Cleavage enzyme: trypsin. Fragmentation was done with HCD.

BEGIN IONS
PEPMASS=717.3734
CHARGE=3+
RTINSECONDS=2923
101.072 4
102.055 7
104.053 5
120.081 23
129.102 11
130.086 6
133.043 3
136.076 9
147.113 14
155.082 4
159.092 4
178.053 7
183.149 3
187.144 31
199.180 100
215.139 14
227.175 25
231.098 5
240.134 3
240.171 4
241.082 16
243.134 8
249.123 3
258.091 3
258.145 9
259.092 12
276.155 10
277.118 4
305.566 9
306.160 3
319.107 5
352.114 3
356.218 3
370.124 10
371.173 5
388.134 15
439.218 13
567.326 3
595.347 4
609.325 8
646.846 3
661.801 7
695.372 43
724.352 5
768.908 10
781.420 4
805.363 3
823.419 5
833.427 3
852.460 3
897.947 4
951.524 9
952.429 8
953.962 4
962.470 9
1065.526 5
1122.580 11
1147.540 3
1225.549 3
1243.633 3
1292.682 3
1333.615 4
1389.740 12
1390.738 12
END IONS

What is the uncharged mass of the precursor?
Take the m/z, subtract 1.00728, multiply what remains by 3, and you get 2149.098 Da.

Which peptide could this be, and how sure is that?
LIEEEFPGIGNKVDAVYEK
Chance of being right: 99%

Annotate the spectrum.
102.055: imm(E); 120.081: imm(F); 129.102: y1-H2O+; 130.086: y1-NH3+; 136.076: imm(Y); 147.113: y1+; 155.082: internal PG; 199.180: a2+; 215.139: internal IE-CO; 227.175: b2+; 231.098: internal EE-CO; 241.082: internal EE-H2O; 243.134: internal IE; 249.123: internal EF-CO; 258.145: y2-H2O+; 259.092: internal EE; 276.155: y2+; 277.118: internal EF; 356.218: b3+; 370.124: internal EEE-H2O; 388.134: internal EEE; 439.218: y3+; 567.326: internal PGIGNK; 609.325: y5+; 646.846: y12++; 695.372: y13++; 724.352: y6+; 768.908: y14++; 823.419: y7+; 833.427: y15++; 897.947: y16++; 953.962: y17-NH3++; 962.470: y17++; 1122.580: y10+; 1292.682: y12+; 1389.740: y13+; 1390.738: y13+ iso1

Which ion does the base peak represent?
The signal at m/z 199.180 is annotated a2+: the first 2 residues (LI), charge 1+, minus CO.

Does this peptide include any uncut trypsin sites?
1 (after K12).

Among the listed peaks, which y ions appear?
y1, y2, y3, y5, y6, y7, y10, y12, y13, y14, y15, y16 and y17.